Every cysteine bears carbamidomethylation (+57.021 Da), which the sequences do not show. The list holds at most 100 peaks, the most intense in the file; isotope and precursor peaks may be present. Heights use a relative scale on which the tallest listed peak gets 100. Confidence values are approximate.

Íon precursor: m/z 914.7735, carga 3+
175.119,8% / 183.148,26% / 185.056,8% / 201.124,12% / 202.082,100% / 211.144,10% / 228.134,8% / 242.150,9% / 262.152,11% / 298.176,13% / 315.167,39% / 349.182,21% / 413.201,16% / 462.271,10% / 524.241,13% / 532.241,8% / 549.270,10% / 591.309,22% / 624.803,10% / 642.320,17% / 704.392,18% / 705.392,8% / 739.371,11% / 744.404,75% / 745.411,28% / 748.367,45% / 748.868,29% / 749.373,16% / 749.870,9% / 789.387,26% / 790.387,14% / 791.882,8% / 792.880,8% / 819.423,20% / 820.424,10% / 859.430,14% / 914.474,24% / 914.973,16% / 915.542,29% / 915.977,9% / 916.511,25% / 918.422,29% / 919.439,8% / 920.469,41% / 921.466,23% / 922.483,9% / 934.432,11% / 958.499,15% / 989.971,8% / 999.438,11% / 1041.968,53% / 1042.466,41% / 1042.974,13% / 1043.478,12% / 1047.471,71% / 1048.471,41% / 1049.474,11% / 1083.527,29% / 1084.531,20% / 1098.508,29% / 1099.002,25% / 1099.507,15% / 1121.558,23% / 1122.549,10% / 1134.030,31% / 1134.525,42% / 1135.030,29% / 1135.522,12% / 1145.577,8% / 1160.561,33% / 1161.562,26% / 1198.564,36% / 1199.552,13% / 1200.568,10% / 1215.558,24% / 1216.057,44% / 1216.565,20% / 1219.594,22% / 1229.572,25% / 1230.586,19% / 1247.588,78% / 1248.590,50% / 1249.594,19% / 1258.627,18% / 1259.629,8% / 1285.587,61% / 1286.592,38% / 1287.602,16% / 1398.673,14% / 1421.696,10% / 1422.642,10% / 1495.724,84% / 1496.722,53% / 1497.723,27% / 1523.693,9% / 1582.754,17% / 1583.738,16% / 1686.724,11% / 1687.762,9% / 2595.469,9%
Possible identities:
#1 NREELFEELSPLSDYTDIELSSR	99%
Modifications: none; Precursor mass error: -1.6 ppm; Explained intensity: 54%; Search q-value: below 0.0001; Source protein: 3-dehydroquinate dehydratase (aroD, O66440); Position in protein: 72-94; Taxon: Aquifex aeolicus
Assigned peaks: 175.119 y1, 183.148 int(PL-CO), 201.124 int(LS), 211.144 int(PL), 262.152 y2, 298.176 int(LSP), 349.182 y3, 413.201 int(PLSD), 462.271 y4, 524.241 b8++, 591.309 y5, 642.320 b5, 704.392 y6, 705.392 y6 isotope, 748.367 y13++, 748.868 y13++ isotope, 749.373 y13++ 2nd isotope, 749.870 y13++ 3rd isotope, 789.387 b6, 790.387 b6 isotope, 791.882 y14++, 819.423 y7, 820.424 y7 isotope, 918.422 b7, 920.469 y8, 921.466 y8 isotope, 1047.471 b8, 1048.471 b8 isotope, 1049.474 b8 2nd isotope, 1083.527 y9, 1084.531 y9 isotope, 1160.561 b9, 1161.562 b9 isotope, 1198.564 y10, 1219.594 a10, 1229.572 b10-H2O, 1247.588 b10, 1248.590 b10 isotope, 1249.594 b10 2nd isotope, 1285.587 y11, 1286.592 y11 isotope, 1287.602 y11 2nd isotope, 1398.673 y12, 1495.724 y13, 1496.722 y13 isotope, 1497.723 y13 2nd isotope, 1582.754 y14

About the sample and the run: Species sampled: Aquifex aeolicus. Sample conditions: strain: VF5; material: cells; medium: SME mineral medium with H2/CO2 and thiosulfate; time: late exponential phase; extract: soluble fraction. Digestion: trypsin. Peptides were fragmented with HCD and the spectra were recorded on Q Exactive.